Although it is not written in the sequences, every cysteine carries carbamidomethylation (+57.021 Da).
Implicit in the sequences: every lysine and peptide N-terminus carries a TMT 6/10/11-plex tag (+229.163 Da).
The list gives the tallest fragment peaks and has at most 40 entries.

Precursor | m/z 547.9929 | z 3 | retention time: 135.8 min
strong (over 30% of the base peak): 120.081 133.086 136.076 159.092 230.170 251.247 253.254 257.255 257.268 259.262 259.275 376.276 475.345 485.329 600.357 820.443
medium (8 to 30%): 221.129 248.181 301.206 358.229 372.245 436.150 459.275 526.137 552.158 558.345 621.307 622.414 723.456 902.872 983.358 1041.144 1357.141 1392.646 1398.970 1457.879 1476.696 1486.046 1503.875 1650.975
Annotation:
120.081,immonium F
136.076,immonium Y
230.170,cleaved tag
301.206,b1
372.245,b2
376.276,y1
475.345,y2
485.329,b3
600.357,b4
622.414,y3
723.456,y4
820.443,b6
Interpretation: AAIDYGVTFVK (99%)
Modified residues: only the fixed ones
Chemical formula: C72[13C]8H126N14[15N]2O20
Matched intensity: 37%
Cleavages seen: 9 of 10
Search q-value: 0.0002
Protein: Thioredoxin domain-containing protein 5 (MGAL_10B041593, A0A8B6BT38)
Species: Mytilus galloprovincialis
Order not fixed by the main ion series: Y5-G6

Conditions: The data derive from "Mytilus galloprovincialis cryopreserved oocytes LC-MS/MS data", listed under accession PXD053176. The analysed material came from Mytilus galloprovincialis. Protein extraction, acetone precipitation, TCEP reduction, iodoacetamide alkylation, trypsin digestion, TMT10plex labelling, multiplexing and pre-fractionation into 8 fractions; LC-ESI-MS/MS on an LTQ Orbitrap Elite. The sample: material: oocytes; multiplexed conditions: seawater control, DMSO 1.5 M, ethylene glycol 1.5 M, each cryoprotectant with flash freezing or monitored slow freezing; fraction: 6. Cleaved with trypsin. The spectra were recorded on LTQ Orbitrap Elite.